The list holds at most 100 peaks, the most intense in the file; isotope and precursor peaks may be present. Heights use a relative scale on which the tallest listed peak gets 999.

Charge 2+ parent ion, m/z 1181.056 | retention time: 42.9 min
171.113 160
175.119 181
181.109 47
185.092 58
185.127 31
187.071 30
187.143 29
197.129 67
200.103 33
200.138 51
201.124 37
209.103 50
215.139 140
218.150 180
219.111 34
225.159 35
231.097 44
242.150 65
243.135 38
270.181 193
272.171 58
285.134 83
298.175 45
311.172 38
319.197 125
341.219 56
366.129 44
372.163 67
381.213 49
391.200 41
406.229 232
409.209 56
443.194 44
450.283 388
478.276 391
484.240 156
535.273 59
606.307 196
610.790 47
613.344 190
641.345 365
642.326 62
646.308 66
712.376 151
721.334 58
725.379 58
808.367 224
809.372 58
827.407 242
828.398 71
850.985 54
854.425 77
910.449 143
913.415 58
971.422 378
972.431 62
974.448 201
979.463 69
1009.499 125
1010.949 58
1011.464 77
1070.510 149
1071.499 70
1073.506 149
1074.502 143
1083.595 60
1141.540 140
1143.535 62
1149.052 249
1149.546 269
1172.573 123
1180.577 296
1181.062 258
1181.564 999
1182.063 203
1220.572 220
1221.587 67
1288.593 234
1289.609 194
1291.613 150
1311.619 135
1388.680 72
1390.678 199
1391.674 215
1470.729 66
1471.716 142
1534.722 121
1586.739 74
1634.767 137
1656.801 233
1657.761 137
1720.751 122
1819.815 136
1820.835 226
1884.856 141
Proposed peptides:
1) AVVAHYADM(+15.99)VFAVYSDAESTAK (near certain, 99%)
Elemental formula: C105H157N25O35S; Intensity explained: 55%; Bond coverage: 19 of 21; Observed mass: 2360.097 Da
Peak annotations: 171.113 b2, 181.109 int(AH-CO), 187.071 int(AD), 200.138 y2-H2O, 201.124 y2-NH3, 209.103 int(AH), 218.150 y2, 219.111 int(FA), 270.181 b3, 319.197 y3, 341.219 b4, 366.129 int(YSD), 372.163 int(AHY), 406.229 y4, 450.283 a5, 478.276 b5, 535.273 y5, 606.307 y6, 610.790 b11²⁺, 613.344 a6, 641.345 b6, 646.308 b12²⁺, 712.376 b7, 721.334 y7, 808.367 y8, 809.372 y8 13C, 827.407 b8, 971.422 y9, 972.431 y9 13C, 974.448 b9, 1010.949 y18²⁺, 1070.510 y10, 1073.506 b10, 1074.502 b10 13C, 1141.540 y11, 1149.052 precursor-CH4SO²⁺, 1149.546 precursor-CH4SO²⁺ 13C, 1181.062 precursor²⁺, 1220.572 b11, 1288.593 y12, 1291.613 b12, 1390.678 b13, 1391.674 b13 13C, 1534.722 y14

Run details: The proteins were cleaved with trypsin. Acquisition instrument: Q Exactive.